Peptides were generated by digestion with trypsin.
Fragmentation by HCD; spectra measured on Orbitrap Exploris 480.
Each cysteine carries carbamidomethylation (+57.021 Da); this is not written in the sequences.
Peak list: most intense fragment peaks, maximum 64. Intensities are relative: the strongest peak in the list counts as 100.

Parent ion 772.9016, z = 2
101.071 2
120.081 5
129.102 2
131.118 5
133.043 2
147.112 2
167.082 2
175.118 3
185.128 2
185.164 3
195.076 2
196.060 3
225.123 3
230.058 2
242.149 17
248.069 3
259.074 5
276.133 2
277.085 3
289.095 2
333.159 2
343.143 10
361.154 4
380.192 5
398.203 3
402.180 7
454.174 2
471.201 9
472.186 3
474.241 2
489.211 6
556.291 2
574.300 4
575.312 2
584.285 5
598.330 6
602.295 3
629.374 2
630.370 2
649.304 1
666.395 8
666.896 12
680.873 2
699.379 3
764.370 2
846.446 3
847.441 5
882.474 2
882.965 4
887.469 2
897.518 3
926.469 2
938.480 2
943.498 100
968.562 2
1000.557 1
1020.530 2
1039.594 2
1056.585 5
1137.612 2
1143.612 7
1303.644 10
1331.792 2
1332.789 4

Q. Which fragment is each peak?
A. 175.118 -> y1 +R, 598.330 -> y6, 699.379 -> y7 +T, 846.446 -> y8 +F, 943.498 -> y9 +P, 1056.585 -> y10 +I, 1143.612 -> y11 +S, 1303.644 -> y12 +C, 242.149 -> b2 +LQ, 402.180 -> b3 +C, 489.211 -> b4 +S, 602.295 -> b5 +I, 926.469 -> y9-NH3, 225.123 -> b2-NH3, 471.201 -> b4-H2O, 472.186 -> b4-NH3, 584.285 -> b5-H2O, 574.300 -> a5, 230.058 -> internal-CS-H2O, 248.069 -> internal-CS, 289.095 -> internal-QC, 343.143 -> internal-CSI-H2O, 361.154 -> internal-CSI, 101.071 -> immonium Q, 120.081 -> immonium F, 133.043 -> immonium C(cam)

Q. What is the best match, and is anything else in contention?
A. LQCSIPFTPATGPR - 0.99

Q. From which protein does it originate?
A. GNAT family N-acetyltransferase (RL2216, Q1MH59, Rhizobium johnstonii), residues 111 to 124; number of other genes with the same peptide: 18.

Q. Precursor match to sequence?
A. Calculated m/z 772.8981 implies an error of +4.5 ppm.